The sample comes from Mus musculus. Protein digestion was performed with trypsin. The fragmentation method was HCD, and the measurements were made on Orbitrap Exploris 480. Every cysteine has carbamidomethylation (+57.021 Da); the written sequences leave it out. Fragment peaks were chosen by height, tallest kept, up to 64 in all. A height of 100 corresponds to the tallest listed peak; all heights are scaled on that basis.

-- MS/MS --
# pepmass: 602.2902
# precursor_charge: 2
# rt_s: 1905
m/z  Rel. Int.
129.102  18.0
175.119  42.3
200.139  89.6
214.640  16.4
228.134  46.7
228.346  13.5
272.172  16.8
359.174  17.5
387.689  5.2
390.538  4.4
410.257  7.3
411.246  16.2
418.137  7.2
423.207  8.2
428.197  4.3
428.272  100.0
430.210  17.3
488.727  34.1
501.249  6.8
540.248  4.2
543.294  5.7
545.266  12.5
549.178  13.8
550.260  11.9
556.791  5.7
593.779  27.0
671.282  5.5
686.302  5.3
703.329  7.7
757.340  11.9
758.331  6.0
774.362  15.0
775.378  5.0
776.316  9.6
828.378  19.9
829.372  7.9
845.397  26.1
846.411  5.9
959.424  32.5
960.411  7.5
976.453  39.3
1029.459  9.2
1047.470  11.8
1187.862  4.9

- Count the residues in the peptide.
  Residues: 10.

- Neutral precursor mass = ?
  The neutral mass is 1202.566 Da, from (m/z − 1.00728) × 2.

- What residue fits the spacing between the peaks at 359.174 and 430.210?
  Observed difference: 71.036. Matching residue: alanine (A). Residue mass: 71.037.

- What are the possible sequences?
  NIMAACDPRR
Reliability: very strong, 99%

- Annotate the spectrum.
  y1: 175.119
a2: 200.139
b2: 228.134
b3: 359.174
y6++: 387.689
y3-NH3: 411.246
internal-AACD: 418.137
y7++: 423.207
y3: 428.272
b4: 430.210
y8++: 488.727
b5: 501.249
y4: 543.294
y9++: 545.266
parent-NH3++: 593.779
y5-NH3: 686.302
y5: 703.329
y6-NH3: 757.340
y6: 774.362
b7: 776.316
y7-NH3: 828.378
y7: 845.397
y8-NH3: 959.424
y8: 976.453
b9: 1029.459

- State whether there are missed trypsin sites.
  No cut occurred after R9, so the count is 1.

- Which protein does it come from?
  Tubulin beta-1 chain (Tubb1, A2AQ07), residues 298 to 307.

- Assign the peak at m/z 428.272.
  m/z 428.272 is identified as y3, representing the last 3 residues (PRR), charge 1+.

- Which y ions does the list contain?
  y1, y3, y4, y5, y6, y7, y8 and y9.